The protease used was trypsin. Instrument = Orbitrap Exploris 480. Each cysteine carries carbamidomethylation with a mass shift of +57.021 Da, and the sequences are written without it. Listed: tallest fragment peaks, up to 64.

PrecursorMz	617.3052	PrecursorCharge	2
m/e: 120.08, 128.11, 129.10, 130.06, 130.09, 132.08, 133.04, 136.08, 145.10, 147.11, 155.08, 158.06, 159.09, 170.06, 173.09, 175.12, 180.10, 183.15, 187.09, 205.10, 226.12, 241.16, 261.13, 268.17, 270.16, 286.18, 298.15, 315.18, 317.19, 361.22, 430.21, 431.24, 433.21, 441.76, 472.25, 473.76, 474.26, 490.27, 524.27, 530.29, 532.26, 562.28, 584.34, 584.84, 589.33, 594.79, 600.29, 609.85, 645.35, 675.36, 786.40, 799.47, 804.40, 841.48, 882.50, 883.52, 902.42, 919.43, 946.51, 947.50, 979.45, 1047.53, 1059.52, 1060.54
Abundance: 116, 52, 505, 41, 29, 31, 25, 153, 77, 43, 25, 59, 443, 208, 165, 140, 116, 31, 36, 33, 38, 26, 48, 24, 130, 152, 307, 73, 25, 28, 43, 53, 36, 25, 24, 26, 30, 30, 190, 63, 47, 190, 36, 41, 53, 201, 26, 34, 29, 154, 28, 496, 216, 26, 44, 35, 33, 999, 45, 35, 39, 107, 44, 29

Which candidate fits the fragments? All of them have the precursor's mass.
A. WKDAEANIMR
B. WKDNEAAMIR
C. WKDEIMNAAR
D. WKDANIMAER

Candidate C.

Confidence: very strong, 99%
Peak annotations:
* 175.12 = y1
* 317.19 = y3
* 431.24 = y4
* 562.28 = y5
* 675.36 = y6
* 804.40 = y7
* 919.43 = y8
* 1047.53 = y9
* 524.27 = y9(2+)
* 315.18 = b2
* 430.21 = b3
* 786.40 = y7-H2O
* 298.15 = b2-NH3
* 159.09 = imm. W